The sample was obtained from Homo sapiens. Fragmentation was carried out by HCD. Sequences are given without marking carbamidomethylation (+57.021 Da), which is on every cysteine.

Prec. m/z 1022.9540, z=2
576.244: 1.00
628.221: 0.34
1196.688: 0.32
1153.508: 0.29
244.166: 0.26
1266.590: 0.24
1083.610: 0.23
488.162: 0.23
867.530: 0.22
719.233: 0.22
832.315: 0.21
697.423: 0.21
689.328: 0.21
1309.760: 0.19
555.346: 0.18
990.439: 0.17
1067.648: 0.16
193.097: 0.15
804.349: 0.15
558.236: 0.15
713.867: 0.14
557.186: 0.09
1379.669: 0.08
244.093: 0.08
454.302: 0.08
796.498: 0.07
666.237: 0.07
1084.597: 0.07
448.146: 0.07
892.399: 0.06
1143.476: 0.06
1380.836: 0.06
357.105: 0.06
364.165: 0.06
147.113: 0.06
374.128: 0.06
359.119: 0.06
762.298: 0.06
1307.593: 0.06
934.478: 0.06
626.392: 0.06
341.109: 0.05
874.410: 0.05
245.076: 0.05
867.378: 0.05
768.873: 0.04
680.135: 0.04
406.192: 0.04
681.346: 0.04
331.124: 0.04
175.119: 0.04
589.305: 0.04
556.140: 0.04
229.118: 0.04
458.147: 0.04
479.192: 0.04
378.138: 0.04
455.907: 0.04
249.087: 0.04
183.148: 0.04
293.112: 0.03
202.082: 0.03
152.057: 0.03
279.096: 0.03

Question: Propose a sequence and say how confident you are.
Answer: NSGDYEILYWDIPN(deam)GCK (firm, 99%)

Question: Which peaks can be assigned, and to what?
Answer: 147.113 = y1 | 202.082 = b2 | 357.105 = b4-17 | 364.165 = y3 | 374.128 = b4 | 479.192 = y4 | 576.244 = y5 | 666.237 = b6 | 689.328 = y6 | 762.298 = b7-17 | 804.349 = y7 | 892.399 = b8 | 990.439 = y8 | 1153.508 = y9 | 1266.590 = y10 | 1379.669 = y11

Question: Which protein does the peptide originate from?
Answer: Echinoderm microtubule-associated protein-like 4 (EML4, Q9HC35), residues 739 to 755.

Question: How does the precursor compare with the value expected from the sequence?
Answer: A theoretical m/z of 1022.9515 puts the error at +2.5 ppm.

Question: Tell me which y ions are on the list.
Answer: y1, y3, y4, y5, y6, y7, y8, y9, y10 and y11.

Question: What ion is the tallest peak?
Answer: The ion y5 accounts for m/z 576.244: the last 5 residues (PNGCK), charge 1+.